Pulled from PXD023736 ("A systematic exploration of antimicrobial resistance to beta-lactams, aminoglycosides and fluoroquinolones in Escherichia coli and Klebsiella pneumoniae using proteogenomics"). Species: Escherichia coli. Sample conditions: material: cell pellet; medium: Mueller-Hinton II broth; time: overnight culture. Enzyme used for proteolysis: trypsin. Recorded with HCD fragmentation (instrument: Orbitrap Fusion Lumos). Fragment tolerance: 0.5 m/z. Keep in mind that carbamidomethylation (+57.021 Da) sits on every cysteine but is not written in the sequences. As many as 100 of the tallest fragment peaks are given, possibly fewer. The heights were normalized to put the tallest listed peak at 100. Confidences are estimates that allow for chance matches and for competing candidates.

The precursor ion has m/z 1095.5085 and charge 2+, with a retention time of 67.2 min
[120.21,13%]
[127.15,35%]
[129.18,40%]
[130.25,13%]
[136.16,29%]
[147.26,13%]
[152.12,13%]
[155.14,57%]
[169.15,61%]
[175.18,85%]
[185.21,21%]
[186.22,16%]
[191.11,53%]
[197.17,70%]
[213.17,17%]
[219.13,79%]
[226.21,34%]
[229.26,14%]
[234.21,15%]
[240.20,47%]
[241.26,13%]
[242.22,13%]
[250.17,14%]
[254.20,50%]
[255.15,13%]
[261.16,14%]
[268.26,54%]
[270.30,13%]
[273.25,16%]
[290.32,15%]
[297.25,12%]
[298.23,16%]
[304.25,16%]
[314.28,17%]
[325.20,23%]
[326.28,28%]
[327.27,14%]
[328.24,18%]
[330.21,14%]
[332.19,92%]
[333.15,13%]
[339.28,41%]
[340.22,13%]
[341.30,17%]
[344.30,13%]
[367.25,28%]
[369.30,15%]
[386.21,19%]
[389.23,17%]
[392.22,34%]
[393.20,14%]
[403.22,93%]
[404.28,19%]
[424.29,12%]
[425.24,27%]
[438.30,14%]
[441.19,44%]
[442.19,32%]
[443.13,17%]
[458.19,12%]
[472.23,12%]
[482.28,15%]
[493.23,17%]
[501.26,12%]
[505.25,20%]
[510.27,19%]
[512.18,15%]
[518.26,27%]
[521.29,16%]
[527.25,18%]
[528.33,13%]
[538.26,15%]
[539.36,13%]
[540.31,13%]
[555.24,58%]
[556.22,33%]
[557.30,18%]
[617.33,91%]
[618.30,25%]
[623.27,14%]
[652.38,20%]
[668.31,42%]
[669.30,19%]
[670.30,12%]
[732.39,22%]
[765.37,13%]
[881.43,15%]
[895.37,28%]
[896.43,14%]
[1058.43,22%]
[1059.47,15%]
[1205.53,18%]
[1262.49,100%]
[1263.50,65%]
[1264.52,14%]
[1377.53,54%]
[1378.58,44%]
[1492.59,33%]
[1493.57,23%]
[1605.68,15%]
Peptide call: M[+15.9949]AIGPVIDN[+0.9840]GFYYDVDLDR
Match confidence: fairly confident, 90%
Other contenders: -
Elemental formula: C98H144N22O33S
Monoisotopic mass: 2188.9987 Da
Explained intensity: 41%
Cleavages seen: 15 of 18
Fragment assignments: 120.21 is immonium F, 136.16 is immonium Y, 175.18 is y1, 191.11 is a2, 219.13 is b2, 304.25 is a3, 332.19 is b3, 386.21 is y3-NH3, 389.23 is b4, 403.22 is y3, 404.28 is y3 13C, 458.19 is a5, 501.26 is y4-NH3, 518.26 is y4, 617.33 is y5, 618.30 is y5 13C, 732.39 is y6, 895.37 is y7, 896.43 is y7 13C, 1058.43 is y8, 1059.47 is y8 13C, 1205.53 is y9, 1262.49 is y10, 1263.50 is y10 13C, 1377.53 is y11, 1378.58 is y11 13C, 1492.59 is y12, 1493.57 is y12 13C, 1605.68 is y13